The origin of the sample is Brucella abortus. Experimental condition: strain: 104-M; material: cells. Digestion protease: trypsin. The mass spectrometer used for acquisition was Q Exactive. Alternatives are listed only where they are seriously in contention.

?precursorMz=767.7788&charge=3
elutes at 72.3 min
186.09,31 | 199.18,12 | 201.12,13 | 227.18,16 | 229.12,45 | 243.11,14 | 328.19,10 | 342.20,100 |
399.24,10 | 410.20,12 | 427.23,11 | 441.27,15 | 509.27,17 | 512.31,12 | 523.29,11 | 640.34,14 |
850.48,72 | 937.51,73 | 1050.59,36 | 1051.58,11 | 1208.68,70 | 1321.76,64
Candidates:
1. LDILVANAGILGTISPIGHVEAK (confidence 0.90)
Theoretical neutral mass: 2300.3104 Da
Error: +1.8 ppm
Backbone bonds with an ion: 8 of 22
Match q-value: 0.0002
From protein: Oxidoreductase, short-chain dehydrogenase/reductase family (BruAb1_0467, Q57ES2)
Order taken from the database: L1-D2, L4-I10, G12-T13, P16-I17, G18-K23
Peak assignments: 640.34 = y6; 850.48 = y8; 937.51 = y9; 1050.59 = y10; 1208.68 = y12; 1321.76 = y13; 229.12 = b2; 342.20 = b3; 201.12 = a2; 186.09 = internal-AN; 199.18 = internal-IL-28; 227.18 = internal-IL; 243.11 = internal-NAG; 441.27 = internal-DILV